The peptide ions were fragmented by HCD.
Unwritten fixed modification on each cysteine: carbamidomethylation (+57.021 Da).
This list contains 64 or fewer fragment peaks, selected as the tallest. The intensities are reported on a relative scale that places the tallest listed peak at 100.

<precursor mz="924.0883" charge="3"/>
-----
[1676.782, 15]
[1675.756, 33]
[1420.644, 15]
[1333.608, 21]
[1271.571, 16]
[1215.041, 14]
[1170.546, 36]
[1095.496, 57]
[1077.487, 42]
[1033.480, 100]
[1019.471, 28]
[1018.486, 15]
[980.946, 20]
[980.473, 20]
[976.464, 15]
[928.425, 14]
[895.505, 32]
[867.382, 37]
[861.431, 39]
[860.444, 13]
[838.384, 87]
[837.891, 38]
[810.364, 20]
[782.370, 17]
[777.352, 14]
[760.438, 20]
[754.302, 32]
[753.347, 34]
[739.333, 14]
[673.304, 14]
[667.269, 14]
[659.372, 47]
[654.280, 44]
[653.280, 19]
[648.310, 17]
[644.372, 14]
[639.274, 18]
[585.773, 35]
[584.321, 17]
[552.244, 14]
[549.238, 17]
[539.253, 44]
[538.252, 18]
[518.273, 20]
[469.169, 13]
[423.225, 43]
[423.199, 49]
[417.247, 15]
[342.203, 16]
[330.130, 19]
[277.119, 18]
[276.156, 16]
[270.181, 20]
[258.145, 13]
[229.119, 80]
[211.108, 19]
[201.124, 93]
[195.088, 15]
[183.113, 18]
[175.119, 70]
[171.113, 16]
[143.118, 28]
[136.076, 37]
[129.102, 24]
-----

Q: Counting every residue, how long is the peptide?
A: 25 residues long.

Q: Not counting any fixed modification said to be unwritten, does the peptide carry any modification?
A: Yes. Mods: deamidation on Q22.

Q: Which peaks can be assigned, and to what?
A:
175.119: y1
417.247: y3
659.372: y5
861.431: y7
976.464: y8
1033.480: y9
1170.546: y10
585.773: y10²⁺
1333.608: y11
1420.644: y12
739.333: y13²⁺
1675.756: y15
838.384: y15²⁺
980.946: y18²⁺
1215.041: y22²⁺
1271.571: y23²⁺
229.119: b2
342.203: b3
673.304: b6
810.364: b7
867.382: b8
980.473: b9
1095.496: b10
211.108: b2-H2O
1077.487: b10-H2O
539.253: b10-H2O²⁺
201.124: a2
782.370: a7
143.118: internal GI-CO
171.113: internal GI
195.088: internal HG
423.199: internal HGID
469.169: internal SDEH
136.076: immonium Y

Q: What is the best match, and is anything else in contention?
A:
1. EVISDEHGIDPTGSYHGDSDLQ(deam)LER [near certain, 99%]

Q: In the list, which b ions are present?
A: b2, b3, b6, b7, b8, b9 and b10.